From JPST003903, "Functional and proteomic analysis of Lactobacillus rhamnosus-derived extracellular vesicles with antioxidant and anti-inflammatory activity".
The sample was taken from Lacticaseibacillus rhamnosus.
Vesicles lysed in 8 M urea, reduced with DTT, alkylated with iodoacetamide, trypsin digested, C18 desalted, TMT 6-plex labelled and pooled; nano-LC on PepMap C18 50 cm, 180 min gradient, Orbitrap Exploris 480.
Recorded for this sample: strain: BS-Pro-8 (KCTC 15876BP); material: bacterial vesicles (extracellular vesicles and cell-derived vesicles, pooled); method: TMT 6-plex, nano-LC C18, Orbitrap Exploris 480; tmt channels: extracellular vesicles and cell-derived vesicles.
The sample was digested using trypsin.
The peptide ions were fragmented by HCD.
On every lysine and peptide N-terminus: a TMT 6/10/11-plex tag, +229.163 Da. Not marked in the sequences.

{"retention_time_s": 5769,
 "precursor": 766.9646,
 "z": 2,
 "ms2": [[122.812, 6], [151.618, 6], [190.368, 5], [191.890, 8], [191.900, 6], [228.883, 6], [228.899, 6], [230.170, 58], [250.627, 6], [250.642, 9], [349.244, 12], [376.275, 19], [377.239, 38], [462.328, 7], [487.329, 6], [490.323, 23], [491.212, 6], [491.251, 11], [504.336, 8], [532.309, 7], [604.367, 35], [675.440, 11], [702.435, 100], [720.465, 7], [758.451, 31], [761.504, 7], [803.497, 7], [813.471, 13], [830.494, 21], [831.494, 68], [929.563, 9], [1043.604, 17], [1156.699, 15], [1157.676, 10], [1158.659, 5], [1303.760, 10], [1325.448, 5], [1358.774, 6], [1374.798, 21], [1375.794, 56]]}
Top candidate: FLNVQPTQK (secure)
Modifications: only the fixed ones; Chemical formula: C65[13C]8H119N15[15N]2O18; Theoretical neutral mass: 1531.9128 Da; Error: +1.2 ppm; Intensity explained: 66%; Backbone bonds with an ion: 7 of 8; Measured neutral mass: 1531.915 Da; Order not shown by the fragments: P6-T7
Explained peaks: y(4) at 702.435; b(5) at 831.494; whole tag at 230.170; b(1) at 377.239; b(3) at 604.367; precursor-NH3++ at 758.451; b(2) at 490.323; y(5) at 830.494; y(1) at 376.275; y(7) at 1043.604; y(8) at 1156.699; a(1) at 349.244; y(6) at 929.563; y(2) at 504.336; a(5) at 803.497; a(2) at 462.328